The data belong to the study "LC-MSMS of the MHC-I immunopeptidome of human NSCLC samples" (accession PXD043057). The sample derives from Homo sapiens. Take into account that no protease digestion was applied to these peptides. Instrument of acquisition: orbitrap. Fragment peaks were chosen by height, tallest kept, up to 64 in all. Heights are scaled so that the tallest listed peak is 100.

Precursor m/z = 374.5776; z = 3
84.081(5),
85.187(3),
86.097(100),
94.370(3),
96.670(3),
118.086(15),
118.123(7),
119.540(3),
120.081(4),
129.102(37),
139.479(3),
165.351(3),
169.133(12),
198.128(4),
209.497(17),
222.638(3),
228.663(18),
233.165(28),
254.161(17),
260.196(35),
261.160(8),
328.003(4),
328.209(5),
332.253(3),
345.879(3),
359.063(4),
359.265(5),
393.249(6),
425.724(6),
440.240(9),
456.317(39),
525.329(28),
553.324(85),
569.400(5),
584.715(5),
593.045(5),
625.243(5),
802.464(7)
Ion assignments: 84.081 imm. K-17; 86.097 imm. L/I; 228.663 y4(2+); 254.161 b2; 260.196 y2; 359.265 y3; 440.240 b3; 456.317 y4; 525.329 a4; 553.324 b4; 569.400 y5
Call: RPWLLPVKL
Probability: 0.99
Formula: C56H92N14O10; Theoretical neutral mass: 1120.7121 Da; Matched intensity: 63%; Cleavages seen: 6 of 8; From protein: Arrestin domain-containing protein 3 (ARRDC3, Q96B67); Location: 144-152; Taxon: Homo sapiens